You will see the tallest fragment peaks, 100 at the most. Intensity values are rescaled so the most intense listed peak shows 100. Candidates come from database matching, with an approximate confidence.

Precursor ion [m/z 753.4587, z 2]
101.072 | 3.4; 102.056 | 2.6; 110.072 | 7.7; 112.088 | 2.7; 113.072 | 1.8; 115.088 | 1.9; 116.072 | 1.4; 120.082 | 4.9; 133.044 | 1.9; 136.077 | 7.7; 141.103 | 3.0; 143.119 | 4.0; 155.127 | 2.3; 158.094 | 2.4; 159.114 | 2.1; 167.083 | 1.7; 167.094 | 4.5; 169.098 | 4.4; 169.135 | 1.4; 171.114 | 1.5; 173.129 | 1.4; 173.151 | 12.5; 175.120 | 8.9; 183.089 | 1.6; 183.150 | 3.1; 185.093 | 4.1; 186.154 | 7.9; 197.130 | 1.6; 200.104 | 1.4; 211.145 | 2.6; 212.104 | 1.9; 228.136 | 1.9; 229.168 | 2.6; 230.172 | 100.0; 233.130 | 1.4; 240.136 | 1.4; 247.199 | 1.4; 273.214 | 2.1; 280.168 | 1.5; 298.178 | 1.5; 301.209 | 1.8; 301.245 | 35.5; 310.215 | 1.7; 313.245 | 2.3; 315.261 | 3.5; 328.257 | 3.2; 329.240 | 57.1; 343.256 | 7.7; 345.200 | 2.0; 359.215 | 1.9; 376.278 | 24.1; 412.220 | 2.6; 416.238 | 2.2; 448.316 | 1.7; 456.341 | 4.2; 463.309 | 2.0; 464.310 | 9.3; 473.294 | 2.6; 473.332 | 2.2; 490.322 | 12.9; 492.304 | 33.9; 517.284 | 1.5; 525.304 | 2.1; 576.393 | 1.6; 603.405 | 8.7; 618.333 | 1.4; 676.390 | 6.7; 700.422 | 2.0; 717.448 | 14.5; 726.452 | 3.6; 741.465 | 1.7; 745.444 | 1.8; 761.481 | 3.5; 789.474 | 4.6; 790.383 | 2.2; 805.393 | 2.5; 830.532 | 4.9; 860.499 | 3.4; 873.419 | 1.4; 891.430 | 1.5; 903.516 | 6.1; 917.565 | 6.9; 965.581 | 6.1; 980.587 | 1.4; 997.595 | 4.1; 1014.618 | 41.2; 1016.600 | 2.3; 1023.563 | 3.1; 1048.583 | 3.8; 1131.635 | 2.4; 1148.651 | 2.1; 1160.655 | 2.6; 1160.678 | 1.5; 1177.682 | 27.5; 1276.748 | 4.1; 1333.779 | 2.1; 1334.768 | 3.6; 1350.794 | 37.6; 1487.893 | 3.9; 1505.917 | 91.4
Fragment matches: 376.278 is y1 | 490.322 is y2 | 603.405 is y3 | 717.448 is y4 | 830.532 is y5 | 917.565 is y6 | 1014.618 is y7 | 1177.682 is y8 | 329.240 is b1 | 492.304 is b2 | 676.390 is b4 | 789.474 is b5 | 903.516 is b6 | 1016.600 is b7 | 473.294 is y2-NH3 | 700.422 is y4-NH3 | 997.595 is y7-NH3 | 1160.655 is y8-NH3 | 301.245 is a1 | 464.310 is a2 | 761.481 is a5 | 1505.917 is parent | 167.083 is PS-H2O internal | 185.093 is PS internal | 228.136 is IN internal | 280.168 is PSI-H2O internal | 298.178 is PSI internal | 412.220 is PSIN internal | 525.304 is PSINL internal | 136.077 is immonium Y | 230.172 is cleaved tag
Possible peptides:
#1 [TMT6plex]-VYPSINLNK[TMT6plex] (confidence 0.99)
Mods: a TMT 6/10/11-plex tag on the N-terminus and a TMT 6/10/11-plex tag on K9
Formula: C64[13C]8H118N14[15N]2O18
Precursor mass error: +0.6 ppm
Intensity explained: 69%
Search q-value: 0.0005
Protein's organism: Cupriavidus necator

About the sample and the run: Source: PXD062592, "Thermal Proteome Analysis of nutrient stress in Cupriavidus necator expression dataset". Organism: Cupriavidus necator H16. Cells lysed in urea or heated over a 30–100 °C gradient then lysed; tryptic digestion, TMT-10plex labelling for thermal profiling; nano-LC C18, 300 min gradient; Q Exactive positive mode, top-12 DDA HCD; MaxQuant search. Conditions of this sample: strain: H16; material: cells. The digestion used trypsin. Spectra were acquired on Q Exactive. The software merged each recognised isotope cluster into one peak at charge 1.